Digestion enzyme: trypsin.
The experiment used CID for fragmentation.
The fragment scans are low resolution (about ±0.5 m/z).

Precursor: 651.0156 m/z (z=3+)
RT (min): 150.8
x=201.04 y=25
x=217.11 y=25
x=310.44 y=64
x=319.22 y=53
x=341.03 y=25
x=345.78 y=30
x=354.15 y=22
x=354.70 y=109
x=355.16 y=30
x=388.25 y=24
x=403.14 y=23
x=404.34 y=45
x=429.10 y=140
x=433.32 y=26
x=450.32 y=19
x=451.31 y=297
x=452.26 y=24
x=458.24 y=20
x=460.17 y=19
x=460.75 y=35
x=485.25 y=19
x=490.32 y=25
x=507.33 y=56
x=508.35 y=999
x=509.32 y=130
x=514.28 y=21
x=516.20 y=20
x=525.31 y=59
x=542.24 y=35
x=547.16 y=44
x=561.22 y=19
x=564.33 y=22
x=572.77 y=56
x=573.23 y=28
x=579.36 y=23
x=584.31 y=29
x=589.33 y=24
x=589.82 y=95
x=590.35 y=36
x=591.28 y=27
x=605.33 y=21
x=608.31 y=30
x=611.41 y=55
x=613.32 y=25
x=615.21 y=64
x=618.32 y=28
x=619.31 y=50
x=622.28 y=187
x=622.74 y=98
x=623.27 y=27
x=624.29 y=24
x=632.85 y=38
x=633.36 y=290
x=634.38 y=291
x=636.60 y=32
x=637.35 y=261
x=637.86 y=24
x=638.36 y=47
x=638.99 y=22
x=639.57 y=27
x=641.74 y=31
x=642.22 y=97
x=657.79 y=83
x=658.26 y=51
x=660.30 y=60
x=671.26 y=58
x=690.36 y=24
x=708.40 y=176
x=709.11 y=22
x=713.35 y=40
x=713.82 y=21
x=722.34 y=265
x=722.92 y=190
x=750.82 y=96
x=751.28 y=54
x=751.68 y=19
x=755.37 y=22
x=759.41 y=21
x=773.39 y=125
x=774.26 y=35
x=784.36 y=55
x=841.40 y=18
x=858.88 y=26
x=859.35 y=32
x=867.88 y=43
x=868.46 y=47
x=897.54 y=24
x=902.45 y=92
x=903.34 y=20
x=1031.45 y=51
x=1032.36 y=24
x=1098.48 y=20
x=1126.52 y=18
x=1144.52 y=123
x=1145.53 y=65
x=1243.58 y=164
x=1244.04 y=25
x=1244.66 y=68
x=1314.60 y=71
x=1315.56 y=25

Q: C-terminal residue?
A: Lysine, symbol K.

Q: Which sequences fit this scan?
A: SEWGSLLEELVAEGK(tmtpro)
Conf.: 0.99

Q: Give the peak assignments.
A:
- y2, 508.35
- y1, 451.31
- b13^2, 722.34
- y3, 637.35
- b11^2, 622.28
- y4, 708.40
- b11, 1243.58
- y2 13C, 509.32
- b7, 773.39
- b10, 1144.52
- y4^2, 354.70
- b6-H2O, 642.22
- b14^2, 750.82
- y8^2, 589.82
- b8, 902.45
- b12^2, 657.79
- b12, 1314.60
- b10 13C, 1145.53
- b6, 660.30
- y7^2, 525.31
- b10^2, 572.77
- b9, 1031.45
- y3-H2O, 619.31
- b5, 547.16
- b7 13C, 774.26
- y1-H2O, 433.32
- y2-H2O, 490.32
- b2, 217.11
- b12 13C, 1315.56
- b9 13C, 1032.36
- y1 13C, 452.26
- y4-H2O, 690.36
- b3, 403.14
- b7-H2O, 755.37
- b8 13C, 903.34
- b4, 460.17

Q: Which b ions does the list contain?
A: b2, b3, b4, b5, b6, b7, b8, b9, b10, b11, b12, b13 and b14.

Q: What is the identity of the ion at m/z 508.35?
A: m/z 508.35 is due to y2, that is, the last 2 residues (GK), charge 1+.